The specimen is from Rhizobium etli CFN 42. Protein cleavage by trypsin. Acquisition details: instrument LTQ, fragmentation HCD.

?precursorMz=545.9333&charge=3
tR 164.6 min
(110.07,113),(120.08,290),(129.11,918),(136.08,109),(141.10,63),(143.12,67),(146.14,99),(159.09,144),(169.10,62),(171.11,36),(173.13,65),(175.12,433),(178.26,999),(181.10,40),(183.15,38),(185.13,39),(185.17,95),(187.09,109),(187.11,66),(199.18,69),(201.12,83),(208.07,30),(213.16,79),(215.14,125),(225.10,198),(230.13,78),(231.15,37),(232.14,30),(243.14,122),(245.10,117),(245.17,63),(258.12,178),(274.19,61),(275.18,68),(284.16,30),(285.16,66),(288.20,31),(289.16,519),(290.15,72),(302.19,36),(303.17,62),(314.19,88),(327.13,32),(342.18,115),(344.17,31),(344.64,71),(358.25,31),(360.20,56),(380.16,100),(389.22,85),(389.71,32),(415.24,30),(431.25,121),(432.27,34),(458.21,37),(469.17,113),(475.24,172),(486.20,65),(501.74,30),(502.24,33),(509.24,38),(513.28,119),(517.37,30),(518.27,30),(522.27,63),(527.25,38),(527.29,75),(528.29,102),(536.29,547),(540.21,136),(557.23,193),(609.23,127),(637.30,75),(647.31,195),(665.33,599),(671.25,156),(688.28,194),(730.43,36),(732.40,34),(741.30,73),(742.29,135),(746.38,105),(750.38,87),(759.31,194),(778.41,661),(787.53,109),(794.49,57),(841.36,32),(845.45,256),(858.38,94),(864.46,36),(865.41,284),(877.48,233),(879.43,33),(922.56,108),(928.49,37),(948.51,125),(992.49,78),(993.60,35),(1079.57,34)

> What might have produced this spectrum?
QGDNAAMAVIEFVDR, high

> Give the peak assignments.
778.41  y_6+
665.33  y_5+
536.29  y_4+
175.12  y_1+
120.08  immonium F
877.48  y_7+
647.31  y_5-H2O+
759.31  b_8+
688.28  b_7+
557.23  b_6+
671.25  b_7-NH3+
540.21  b_6-NH3+
742.29  b_8-NH3+
948.51  y_8+
469.17  b_5-NH3+
858.38  b_9+
389.22  y_3+
741.30  b_8-H2O+
290.15  y_2+
486.20  b_5+
1079.57  y_9+
389.71  y_6++
841.36  b_9-NH3+
415.24  MAVI internal
518.27  y_4-H2O+

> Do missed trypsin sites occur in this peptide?
None.

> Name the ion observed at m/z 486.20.
The signal at m/z 486.20 is annotated b_5+: the first 5 residues (QGDNA), charge 1+.

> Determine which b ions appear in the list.
b5, b6, b7, b8 and b9.